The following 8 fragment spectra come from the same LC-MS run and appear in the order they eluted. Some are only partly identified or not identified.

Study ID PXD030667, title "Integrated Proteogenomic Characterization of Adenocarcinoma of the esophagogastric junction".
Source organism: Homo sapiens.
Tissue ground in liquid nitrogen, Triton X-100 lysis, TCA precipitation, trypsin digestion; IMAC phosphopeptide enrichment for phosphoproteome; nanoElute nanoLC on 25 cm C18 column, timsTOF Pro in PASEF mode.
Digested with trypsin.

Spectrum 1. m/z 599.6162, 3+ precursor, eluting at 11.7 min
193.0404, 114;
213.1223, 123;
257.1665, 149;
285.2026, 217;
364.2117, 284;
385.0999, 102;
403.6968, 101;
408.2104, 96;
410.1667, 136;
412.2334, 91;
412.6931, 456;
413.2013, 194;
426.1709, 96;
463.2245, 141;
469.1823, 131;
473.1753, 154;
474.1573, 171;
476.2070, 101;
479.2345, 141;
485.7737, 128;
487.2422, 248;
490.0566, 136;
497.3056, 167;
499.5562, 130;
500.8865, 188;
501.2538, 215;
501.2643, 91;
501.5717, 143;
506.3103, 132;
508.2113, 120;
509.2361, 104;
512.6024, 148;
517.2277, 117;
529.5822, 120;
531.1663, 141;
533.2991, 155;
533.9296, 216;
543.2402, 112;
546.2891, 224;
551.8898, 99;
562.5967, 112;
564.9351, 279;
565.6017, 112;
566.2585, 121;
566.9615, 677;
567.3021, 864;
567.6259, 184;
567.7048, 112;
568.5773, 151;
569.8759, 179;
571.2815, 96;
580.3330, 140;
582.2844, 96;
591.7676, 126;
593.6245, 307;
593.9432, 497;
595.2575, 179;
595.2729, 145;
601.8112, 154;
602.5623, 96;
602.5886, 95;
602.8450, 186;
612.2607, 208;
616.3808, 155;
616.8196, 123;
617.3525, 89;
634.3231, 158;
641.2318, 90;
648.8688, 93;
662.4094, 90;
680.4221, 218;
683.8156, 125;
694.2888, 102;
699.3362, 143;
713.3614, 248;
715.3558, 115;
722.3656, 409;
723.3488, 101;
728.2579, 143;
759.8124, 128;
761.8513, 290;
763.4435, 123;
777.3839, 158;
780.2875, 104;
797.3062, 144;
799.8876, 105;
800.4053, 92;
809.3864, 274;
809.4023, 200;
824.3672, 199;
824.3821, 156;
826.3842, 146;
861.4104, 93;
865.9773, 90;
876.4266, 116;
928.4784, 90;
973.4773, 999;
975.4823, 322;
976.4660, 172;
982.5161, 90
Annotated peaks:
y7+: 876.4266
y8+: 973.4773
y8++: 487.2422
b2+: 285.2026
b6+: 824.3821
b6++: 412.6931
b9++: 582.2844
b12++: 761.8513
y11-H3PO4++: 634.3231
b4-H3PO4+: 501.2643
b7-H3PO4++: 412.2334
b8-NH3++: 517.2277
b9-H3PO4++: 533.2991
precursor-H3PO4+++: 566.9615
precursor-H2O+++: 593.6245
precursor-NH3+++: 593.9432
Plausible peptides:
#1 KRM[Oxidation]S[Phospho]PKPELTEEQK (fairly confident)
Theoretical neutral mass: 1795.8540 Da | Precursor error: -15.1 ppm

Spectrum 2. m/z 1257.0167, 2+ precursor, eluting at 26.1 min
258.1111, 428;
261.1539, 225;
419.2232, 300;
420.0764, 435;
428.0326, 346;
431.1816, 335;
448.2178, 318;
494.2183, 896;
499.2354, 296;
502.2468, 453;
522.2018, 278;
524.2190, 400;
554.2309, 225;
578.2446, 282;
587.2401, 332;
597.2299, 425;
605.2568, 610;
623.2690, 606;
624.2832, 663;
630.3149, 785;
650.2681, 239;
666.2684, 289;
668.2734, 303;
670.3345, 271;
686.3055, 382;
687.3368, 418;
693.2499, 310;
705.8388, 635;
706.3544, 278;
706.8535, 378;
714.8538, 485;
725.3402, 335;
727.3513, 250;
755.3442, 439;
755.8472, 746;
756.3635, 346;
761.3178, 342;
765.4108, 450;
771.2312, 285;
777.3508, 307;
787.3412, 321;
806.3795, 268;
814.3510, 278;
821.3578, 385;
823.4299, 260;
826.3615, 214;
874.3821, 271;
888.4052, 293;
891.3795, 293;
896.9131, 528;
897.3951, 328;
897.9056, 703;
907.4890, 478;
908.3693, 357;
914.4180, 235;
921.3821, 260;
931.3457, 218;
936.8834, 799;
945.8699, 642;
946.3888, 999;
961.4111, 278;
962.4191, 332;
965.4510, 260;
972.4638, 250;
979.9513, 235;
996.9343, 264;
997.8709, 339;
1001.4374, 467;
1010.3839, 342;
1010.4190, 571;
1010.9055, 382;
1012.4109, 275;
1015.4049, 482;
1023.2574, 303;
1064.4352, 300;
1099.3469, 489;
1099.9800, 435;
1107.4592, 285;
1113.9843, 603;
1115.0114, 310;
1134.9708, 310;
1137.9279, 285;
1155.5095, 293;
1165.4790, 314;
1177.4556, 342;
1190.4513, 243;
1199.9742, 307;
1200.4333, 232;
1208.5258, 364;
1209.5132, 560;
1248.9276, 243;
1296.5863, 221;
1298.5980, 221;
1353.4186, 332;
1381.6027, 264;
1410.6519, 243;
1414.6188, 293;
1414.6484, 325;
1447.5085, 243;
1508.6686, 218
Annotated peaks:
y3+: 261.1539
y5+: 419.2232
y8+: 630.3149
y9+: 687.3368
y12+: 1012.4109
y27++: 1010.4190
b5+: 494.2183
b6+: 623.2690
b8+: 777.3508
b10+: 891.3795
y10-H3PO4+: 756.3635
y12-H3PO4+: 914.4180
y18-H3PO4+: 1296.5863
y20-H3PO4+: 1410.6519
y26-H3PO4++: 896.9131
y26-H2O++: 936.8834
y27-H3PO4++: 961.4111
y28-H3PO4++: 996.9343
y30-H3PO4++: 1113.9843
b3-H2O+: 258.1111
b6-H2O+: 605.2568
Plausible peptides:
#1 TSSFAEPGGGGGGGGGGPGGSAS[Phospho]GPGGTGGGK (leaning)
#2 TSSFAEPGGGGGGGGGGPGGS[Phospho]ASGPGGTGGGK (doubtful)
Too few site-determining ions to place the modification firmly.

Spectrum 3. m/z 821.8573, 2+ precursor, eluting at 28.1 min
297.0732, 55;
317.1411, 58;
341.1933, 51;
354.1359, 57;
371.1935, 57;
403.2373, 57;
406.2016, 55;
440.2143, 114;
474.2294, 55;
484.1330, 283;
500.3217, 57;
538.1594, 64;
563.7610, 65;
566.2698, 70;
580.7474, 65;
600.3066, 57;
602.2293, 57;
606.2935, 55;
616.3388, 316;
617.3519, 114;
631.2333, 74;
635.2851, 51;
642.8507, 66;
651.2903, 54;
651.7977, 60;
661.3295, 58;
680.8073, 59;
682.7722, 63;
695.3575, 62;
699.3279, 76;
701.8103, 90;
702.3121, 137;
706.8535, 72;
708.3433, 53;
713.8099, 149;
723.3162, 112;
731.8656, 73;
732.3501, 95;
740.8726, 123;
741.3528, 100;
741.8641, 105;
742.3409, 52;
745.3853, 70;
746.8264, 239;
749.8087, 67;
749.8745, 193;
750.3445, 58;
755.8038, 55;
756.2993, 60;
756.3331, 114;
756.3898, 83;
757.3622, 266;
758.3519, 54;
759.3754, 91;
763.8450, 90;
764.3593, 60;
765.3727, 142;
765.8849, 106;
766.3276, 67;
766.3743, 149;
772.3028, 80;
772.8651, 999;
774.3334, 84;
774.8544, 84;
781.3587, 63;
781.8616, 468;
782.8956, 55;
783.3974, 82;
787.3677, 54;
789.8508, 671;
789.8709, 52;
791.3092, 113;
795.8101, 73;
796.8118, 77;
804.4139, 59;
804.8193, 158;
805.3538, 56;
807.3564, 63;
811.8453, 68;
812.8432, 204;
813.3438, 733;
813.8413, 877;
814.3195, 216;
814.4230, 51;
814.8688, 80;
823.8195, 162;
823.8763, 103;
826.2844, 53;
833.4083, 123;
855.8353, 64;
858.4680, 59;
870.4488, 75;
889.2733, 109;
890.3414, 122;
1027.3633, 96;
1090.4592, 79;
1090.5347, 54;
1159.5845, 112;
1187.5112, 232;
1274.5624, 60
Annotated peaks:
y4+: 406.2016
y6+: 616.3388
y7+: 745.3853
y8+: 858.4680
y11+: 1159.5845
b2+: 317.1411
b3+: 484.1330
b8+: 1027.3633
b12-NH3++: 682.7722
precursor-H3PO4++: 772.8651
precursor-H2O++: 812.8432
precursor-NH3++: 813.3438
precursor-NH3++ isotope: 813.8413
Plausible peptides:
#1 C[Carbamidomethyl]RS[Phospho]PGM[Oxidation]LEPLGSSR (fairly confident)
Theoretical neutral mass: 1641.7004 Da | Precursor error: -0.2 ppm

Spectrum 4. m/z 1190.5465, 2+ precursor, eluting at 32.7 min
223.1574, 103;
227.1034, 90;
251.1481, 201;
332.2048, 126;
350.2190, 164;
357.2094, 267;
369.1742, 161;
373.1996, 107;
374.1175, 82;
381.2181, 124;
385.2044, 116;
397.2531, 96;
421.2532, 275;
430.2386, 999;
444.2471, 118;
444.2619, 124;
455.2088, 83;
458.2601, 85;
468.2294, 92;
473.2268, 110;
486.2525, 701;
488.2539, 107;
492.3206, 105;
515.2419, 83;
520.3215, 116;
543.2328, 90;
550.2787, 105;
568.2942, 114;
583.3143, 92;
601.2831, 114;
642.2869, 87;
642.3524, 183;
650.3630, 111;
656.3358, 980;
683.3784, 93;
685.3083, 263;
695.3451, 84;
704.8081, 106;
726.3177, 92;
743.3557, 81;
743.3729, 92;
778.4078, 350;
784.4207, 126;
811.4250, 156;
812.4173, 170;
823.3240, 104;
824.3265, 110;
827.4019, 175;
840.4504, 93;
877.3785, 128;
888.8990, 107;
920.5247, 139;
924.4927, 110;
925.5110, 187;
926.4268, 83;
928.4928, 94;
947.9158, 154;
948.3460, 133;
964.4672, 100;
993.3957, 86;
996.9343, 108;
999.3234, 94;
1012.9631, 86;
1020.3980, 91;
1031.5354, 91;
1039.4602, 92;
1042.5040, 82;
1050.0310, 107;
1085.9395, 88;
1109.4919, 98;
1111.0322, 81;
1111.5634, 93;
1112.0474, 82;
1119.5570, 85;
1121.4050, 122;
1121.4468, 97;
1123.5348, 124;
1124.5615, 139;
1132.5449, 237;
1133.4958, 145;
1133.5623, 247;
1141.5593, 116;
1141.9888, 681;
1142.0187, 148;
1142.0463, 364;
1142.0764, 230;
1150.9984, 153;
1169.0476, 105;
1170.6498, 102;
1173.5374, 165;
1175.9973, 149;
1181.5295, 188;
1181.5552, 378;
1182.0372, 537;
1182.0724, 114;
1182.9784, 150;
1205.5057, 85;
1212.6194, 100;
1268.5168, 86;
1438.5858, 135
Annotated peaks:
y4+: 430.2386
y6+: 656.3358
y7+: 823.3240
y11+: 1268.5168
y17++: 947.9158
b3+: 357.2094
b4+: 486.2525
b5+: 583.3143
b7+: 811.4250
b8+: 924.4927
y13-H2O+: 1438.5858
a4+: 458.2601
precursor-H3PO4++: 1141.5593
precursor-H2O++: 1181.5552
precursor-NH3++: 1182.0372
VEPE internal: 455.2088
y7+ isotope: 824.3265
Plausible peptides:
#1 EKVEPEVLSTDTQTS[Phospho]PEPGTR (tentative)
#2 EKVEPEVLSTDT[Phospho]QTSPEPGTR (doubtful)
#3 EKVEPEVLS[Phospho]TDTQTSPEPGTR (doubtful)
#4 EKVEPEVLST[Phospho]DTQTSPEPGTR (doubtful)
Too few site-determining ions to place the modification firmly.

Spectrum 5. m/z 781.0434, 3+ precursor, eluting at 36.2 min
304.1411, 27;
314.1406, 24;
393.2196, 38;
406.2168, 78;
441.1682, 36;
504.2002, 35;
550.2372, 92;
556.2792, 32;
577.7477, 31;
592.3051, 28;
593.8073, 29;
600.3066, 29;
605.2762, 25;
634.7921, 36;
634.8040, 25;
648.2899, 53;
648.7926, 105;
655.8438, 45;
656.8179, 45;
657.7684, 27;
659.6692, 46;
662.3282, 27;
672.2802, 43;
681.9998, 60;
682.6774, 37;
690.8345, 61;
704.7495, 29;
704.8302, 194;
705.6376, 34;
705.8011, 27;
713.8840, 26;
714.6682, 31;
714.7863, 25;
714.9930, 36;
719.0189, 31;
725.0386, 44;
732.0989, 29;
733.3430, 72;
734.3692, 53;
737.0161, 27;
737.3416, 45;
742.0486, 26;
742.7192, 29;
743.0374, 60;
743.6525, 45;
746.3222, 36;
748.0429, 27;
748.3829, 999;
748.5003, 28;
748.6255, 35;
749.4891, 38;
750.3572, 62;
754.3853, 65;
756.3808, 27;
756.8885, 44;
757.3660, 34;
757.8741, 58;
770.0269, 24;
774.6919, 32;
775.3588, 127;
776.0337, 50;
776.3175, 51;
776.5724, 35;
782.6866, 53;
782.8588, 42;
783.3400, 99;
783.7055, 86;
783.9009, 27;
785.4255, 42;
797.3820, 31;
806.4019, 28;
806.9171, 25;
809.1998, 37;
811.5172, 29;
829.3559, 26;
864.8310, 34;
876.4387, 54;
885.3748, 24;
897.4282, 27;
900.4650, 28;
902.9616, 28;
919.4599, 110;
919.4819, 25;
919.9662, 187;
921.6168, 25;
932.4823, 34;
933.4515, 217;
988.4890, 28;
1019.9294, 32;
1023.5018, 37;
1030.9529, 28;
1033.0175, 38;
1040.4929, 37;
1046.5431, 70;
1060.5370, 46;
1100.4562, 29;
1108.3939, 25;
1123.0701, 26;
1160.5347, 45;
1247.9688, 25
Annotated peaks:
y4+: 550.2372
y6+: 748.3829
y7+: 876.4387
y8+: 933.4515
y9+: 1046.5431
y10++: 592.3051
y11++: 656.8179
y13++: 756.8885
y14++: 806.4019
y16++: 919.4599
y19+++: 757.3660
b4+: 504.2002
b7+: 829.3559
b11++: 648.2899
b12++: 704.8302
b13++: 733.3430
b14++: 797.3820
b18++: 1040.4929
b4-H3PO4+: 406.2168
b10-H3PO4+: 1060.5370
b12-H3PO4++: 655.8438
precursor-NH3+++: 775.3588
y16++ isotope: 919.9662
Plausible peptides:
#1 AKS[Phospho]HPEVSIEHLGQVVQC[Carbamidomethyl]SR (confident)
Theoretical neutral mass: 2340.1046 Da | Precursor error: +1.6 ppm

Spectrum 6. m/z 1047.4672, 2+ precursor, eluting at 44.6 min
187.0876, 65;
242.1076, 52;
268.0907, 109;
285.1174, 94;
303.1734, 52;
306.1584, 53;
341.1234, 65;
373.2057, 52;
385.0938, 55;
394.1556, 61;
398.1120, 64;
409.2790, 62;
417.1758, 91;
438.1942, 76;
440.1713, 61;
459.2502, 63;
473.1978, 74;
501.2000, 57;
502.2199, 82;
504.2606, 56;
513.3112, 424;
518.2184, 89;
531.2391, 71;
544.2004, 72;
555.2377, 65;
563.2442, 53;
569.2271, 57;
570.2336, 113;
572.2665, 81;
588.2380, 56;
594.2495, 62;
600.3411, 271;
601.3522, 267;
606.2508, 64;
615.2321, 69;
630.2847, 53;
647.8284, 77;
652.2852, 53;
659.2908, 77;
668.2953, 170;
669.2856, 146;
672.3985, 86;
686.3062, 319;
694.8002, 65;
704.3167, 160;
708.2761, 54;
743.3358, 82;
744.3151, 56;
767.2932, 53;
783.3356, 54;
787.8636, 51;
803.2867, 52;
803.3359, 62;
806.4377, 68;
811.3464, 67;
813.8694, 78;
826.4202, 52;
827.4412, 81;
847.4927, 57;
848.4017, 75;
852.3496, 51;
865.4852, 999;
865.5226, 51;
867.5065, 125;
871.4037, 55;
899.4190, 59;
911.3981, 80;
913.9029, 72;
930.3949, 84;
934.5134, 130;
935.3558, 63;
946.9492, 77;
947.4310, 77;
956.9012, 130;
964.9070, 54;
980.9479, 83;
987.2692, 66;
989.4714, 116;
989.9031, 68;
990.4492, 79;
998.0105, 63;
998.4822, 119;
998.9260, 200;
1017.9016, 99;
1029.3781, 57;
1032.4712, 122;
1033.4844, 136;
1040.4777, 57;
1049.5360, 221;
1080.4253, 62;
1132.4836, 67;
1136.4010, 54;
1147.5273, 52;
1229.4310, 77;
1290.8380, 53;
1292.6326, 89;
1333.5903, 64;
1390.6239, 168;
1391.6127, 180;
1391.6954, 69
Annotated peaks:
y2+: 303.1734
y4+: 513.3112
y5+: 600.3411
y8+: 865.4852
y9+: 1032.4712
y10+: 1147.5273
y11+: 1333.5903
y12+: 1390.6239
y18++: 946.9492
y19++: 990.4492
b5+: 417.1758
b6+: 518.2184
b8+: 704.3167
b10+: 947.4310
b12+: 1229.4310
y8-H2O+: 847.4927
y9-H3PO4+: 934.5134
y10-H3PO4+: 1049.5360
y12-H3PO4+: 1292.6326
y13-H3PO4+: 1391.6954
b3-H2O+: 285.1174
b6-NH3+: 501.2000
b8-H2O+: 686.3062
b9-H2O+: 743.3358
b9-NH3+: 744.3151
b10-NH3+: 930.3949
precursor-H3PO4++: 998.4822
Plausible peptides:
#1 NSTGGTSVGWDS[Phospho]PPASPLQR (confident)
Theoretical neutral mass: 2092.9215 Da | Precursor error: -0.8 ppm

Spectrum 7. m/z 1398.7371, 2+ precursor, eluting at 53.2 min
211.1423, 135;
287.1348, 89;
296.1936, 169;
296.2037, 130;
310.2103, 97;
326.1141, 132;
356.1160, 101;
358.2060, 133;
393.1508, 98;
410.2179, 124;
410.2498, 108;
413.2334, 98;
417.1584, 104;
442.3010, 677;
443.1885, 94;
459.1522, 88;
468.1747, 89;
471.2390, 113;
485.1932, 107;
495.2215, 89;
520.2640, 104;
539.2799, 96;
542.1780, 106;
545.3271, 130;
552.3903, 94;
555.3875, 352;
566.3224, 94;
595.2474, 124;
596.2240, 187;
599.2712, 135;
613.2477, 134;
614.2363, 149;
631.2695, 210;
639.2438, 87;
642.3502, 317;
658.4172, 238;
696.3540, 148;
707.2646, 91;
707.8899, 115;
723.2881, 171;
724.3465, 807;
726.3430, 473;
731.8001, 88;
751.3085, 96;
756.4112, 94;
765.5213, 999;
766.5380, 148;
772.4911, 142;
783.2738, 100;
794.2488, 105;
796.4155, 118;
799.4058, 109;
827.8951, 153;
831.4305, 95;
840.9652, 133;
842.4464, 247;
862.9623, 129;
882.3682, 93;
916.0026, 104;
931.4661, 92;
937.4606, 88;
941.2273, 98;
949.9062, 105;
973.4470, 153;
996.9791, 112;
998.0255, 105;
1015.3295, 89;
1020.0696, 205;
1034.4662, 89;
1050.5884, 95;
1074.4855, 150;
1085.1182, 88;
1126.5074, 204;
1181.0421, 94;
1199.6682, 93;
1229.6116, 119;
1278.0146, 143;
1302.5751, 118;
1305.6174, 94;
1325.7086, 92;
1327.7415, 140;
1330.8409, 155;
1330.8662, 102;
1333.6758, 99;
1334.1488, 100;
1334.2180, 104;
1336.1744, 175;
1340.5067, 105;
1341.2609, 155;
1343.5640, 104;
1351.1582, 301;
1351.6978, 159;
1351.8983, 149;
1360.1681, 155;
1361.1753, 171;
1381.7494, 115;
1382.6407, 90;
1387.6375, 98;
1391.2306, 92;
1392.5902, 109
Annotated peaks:
y4+: 442.3010
y5+: 555.3875
y7+: 765.5213
y12+: 1330.8409
y24++: 1334.2180
b6+: 631.2695
b9+: 973.4470
b10+: 1074.4855
b24++: 1325.7086
b5-H2O+: 485.1932
b6-H2O+: 613.2477
b6-NH3+: 614.2363
b7-H2O+: 726.3430
PVV internal: 296.1936
PLV internal: 310.2103
S[Phospho]PK internal: 393.1508
Plausible peptides:
#1 EGSTQQLQTTS[Phospho]PKPLVQQPILPVVK (leaning)
#2 EGSTQQLQTT[Phospho]SPKPLVQQPILPVVK (doubtful)
#3 EGSTQQLQT[Phospho]TSPKPLVQQPILPVVK (doubtful)
Too few site-determining ions to place the modification firmly.

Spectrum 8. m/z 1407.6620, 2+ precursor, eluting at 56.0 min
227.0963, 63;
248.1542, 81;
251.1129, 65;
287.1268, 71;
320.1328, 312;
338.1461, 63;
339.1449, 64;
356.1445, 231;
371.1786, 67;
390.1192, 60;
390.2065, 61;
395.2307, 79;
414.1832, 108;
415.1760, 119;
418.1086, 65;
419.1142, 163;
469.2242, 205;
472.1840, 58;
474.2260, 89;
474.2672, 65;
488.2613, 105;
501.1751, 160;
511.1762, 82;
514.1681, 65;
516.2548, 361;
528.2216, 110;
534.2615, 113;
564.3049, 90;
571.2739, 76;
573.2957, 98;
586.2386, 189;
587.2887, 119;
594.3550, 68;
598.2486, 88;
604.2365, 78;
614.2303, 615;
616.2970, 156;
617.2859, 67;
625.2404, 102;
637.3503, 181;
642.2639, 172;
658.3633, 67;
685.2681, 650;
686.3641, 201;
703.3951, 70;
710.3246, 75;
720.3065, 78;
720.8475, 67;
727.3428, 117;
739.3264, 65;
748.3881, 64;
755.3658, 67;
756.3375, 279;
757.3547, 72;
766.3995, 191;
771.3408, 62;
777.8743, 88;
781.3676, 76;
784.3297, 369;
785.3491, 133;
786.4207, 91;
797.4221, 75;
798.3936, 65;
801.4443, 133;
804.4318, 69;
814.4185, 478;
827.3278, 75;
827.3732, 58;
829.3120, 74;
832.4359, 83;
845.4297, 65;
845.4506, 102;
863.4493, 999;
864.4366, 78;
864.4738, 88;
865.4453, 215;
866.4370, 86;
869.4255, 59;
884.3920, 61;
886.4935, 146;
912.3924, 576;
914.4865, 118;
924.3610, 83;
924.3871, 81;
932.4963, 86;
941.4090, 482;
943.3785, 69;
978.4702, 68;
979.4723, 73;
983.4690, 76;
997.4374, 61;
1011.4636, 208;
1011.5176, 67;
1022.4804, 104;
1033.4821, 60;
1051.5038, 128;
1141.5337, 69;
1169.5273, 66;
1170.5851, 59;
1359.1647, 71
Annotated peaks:
y3+: 395.2307
y5+: 637.3503
y6+: 766.3995
y7+: 863.4493
y8+: 978.4702
b2+: 251.1129
b3+: 418.1086
b5+: 614.2303
b6+: 685.2681
b7+: 784.3297
b8+: 912.3924
b9+: 1011.4636
y6-H2O+: 748.3881
y7-H2O+: 845.4506
b3-H3PO4+: 320.1328
b5-H3PO4+: 516.2548
b6-H3PO4+: 587.2887
b7-H3PO4+: 686.3641
b8-H3PO4+: 814.4185
b14-H3PO4++: 720.8475
b15-H3PO4++: 777.8743
a3+: 390.1192
a5+: 586.2386
a7+: 756.3375
a9+: 983.4690
PEE internal: 356.1445
PEEL internal: 469.2242
PGMQN internal: 528.2216
PVAVQV internal: 594.3550
PEELF internal: 616.2970
PGMQNN internal: 642.2639
y8+ isotope: 979.4723
Plausible peptides:
#1 [Acetyl]-AHS[Phospho]PVAVQVPGMQNNIADPEELFTK (confident)
Theoretical neutral mass: 2813.3095 Da | Precursor error: -0.0 ppm